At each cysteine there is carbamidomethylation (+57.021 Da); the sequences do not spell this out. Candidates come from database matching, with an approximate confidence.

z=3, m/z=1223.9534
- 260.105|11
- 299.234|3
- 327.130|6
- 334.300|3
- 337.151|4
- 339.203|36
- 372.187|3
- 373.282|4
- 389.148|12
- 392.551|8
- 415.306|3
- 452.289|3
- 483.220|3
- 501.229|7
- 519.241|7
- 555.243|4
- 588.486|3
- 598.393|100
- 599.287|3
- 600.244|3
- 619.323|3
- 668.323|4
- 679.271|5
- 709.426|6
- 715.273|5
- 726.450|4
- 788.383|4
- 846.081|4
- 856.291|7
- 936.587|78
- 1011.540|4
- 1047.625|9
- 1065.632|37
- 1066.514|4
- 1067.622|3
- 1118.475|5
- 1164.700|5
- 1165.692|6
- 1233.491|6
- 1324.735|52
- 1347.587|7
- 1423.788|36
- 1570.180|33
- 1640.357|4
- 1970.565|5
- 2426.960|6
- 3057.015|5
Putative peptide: TSGSSVCPNDIDISESLLSNGLVCVEPIQPQLLK
Confidence: probable
Molecular formula: C156H261N41O56S2
Mass error: +2.9 ppm
Matched intensity: 76%
Cleavages seen: 11 of 33
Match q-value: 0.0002
Protein: Staphylococcal nuclease domain-containing protein (A0A5K4F452)
Location: 955-988
Organism: Schistosoma mansoni
Neutral mass: 3668.838 Da
Order not shown by the fragments: T1-V6, P8-I11, D12-L22, P27-I28, P30-Q31, L32-K34
Fragment annotation: y_5 at 598.393, y_8 at 936.587, y_11 at 1324.735, y_9 at 1065.632, internal-PIQ at 339.203, y_12 at 1423.788, internal-CVE at 389.148, internal-VC at 260.105, y_9-H2O at 1047.625, b_6 at 519.241, b_6-H2O at 501.229, y_6-NH3 at 709.426, internal-PND at 327.130, b_11 at 1118.475, b_7 at 679.271, y_10 at 1164.700, y_3 at 373.282, y_6 at 726.450, internal-PNDIDI at 668.323, internal-PNDID at 555.243, internal-PQLL at 452.289, internal-LSNG at 372.187

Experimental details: Species of origin: Schistosoma mansoni. Experimental condition: material: esophageal fragment; time: adult, 45 days after mouse infection. The enzyme used for digestion was trypsin.